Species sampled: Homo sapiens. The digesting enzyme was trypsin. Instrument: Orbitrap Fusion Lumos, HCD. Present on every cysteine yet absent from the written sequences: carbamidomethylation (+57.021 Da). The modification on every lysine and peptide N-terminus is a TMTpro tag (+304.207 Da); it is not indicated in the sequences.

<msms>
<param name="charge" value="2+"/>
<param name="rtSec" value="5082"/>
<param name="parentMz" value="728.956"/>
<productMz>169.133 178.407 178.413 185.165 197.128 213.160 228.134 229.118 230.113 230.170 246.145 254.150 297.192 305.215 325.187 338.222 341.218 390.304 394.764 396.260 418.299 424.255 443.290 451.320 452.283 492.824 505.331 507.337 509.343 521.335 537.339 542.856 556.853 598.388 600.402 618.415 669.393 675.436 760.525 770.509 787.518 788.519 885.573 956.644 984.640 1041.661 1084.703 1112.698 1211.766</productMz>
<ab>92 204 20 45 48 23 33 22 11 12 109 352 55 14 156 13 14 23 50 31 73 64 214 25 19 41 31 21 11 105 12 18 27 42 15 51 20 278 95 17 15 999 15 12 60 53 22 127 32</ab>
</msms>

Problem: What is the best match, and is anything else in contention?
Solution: ISLGLPVGAVIN
Confidence: firm
Alternatives: none

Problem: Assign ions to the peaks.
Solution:
ion	m/z
int PV-CO	169.13
int VI-CO	185.17
int PV	197.13
int VI	213.16
y2-H2O	228.13
y2-NH3	229.12
y2	246.15
int PVG	254.15
intact tag	305.22
int PVGA	325.19
int GAVI	341.22
a1	390.30
b1	418.30
int PVGAV	424.26
b2	505.33
int PVGAVI	537.34
b3-H2O	600.40
b3	618.42
y7	669.39
b4	675.44
a5	760.53
b5-H2O	770.51
b5	788.52
b6	885.57
a7	956.64
b7	984.64
b8	1041.66
a9	1084.70
b9	1112.70
b10	1211.77

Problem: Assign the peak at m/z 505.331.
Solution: m/z 505.331 = b2; the first 2 residues (IS), charge 1+.

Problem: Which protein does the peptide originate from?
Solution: Large ribosomal subunit protein uL14 (RPL23, P62829), residues 16 to 27.

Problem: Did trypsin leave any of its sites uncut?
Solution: None.

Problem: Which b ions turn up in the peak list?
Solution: b1, b2, b3, b4, b5, b6, b7, b8, b9 and b10.